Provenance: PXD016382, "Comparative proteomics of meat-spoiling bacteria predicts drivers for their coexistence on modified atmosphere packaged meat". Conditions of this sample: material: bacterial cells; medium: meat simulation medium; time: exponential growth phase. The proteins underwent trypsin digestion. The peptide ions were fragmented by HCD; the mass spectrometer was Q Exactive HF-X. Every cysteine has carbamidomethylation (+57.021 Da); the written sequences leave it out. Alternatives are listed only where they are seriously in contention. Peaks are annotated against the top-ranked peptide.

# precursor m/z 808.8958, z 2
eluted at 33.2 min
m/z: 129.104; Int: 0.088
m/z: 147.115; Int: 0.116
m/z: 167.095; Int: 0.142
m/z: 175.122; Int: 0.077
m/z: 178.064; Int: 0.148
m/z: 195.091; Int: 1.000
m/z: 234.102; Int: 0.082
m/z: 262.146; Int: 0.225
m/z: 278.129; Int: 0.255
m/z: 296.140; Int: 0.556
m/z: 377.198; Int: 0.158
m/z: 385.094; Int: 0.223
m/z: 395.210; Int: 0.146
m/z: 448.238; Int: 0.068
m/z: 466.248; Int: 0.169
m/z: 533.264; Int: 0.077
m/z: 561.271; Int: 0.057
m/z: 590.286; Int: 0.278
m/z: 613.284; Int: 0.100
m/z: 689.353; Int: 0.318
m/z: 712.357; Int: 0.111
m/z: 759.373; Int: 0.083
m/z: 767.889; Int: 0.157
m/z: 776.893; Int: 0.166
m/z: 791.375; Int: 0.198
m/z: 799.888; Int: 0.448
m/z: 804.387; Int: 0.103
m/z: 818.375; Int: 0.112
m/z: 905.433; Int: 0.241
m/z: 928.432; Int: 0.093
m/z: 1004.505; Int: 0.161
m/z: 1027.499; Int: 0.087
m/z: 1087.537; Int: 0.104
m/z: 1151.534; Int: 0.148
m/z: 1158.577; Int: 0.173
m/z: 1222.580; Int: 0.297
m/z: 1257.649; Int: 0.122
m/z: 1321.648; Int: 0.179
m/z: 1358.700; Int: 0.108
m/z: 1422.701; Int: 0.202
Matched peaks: 147.115 (y1+); 262.146 (y2+); 533.264 (y5+); 590.286 (y6+); 689.353 (y7+); 804.387 (y8+); 905.433 (y9+); 1004.505 (y10+); 1151.534 (y11+); 1222.580 (y12+); 1321.648 (y13+); 1422.701 (y14+); 195.091 (b2+); 296.140 (b3+); 395.210 (b4+); 466.248 (b5+); 613.284 (b6+); 712.357 (b7+); 928.432 (b9+); 1027.499 (b10+); 129.104 (y1-H2O+); 1087.537 (y11-CH4SO+); 1158.577 (y12-CH4SO+); 1257.649 (y13-CH4SO+); 1358.700 (y14-CH4SO+); 278.129 (b3-H2O+); 377.198 (b4-H2O+); 448.238 (b5-H2O+); 167.095 (a2+); 776.893 (parent-CH4SO++); 799.888 (parent-H2O++)
Possible sequences:
* GHTVAM(ox)VTDVGGVDDK: confident
Molecular formula: C66H109N19O26S; Mass error: +16.0 ppm; Cleavages seen: 12 of 15; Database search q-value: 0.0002; Protein: BMP family ABC transporter substrate-binding protein (CKN69_12515, A0A2R8A1H4); Location: 38-53; Observed mass: 1615.777 Da; Residues whose order the peaks leave open: G1-H2, G12-D14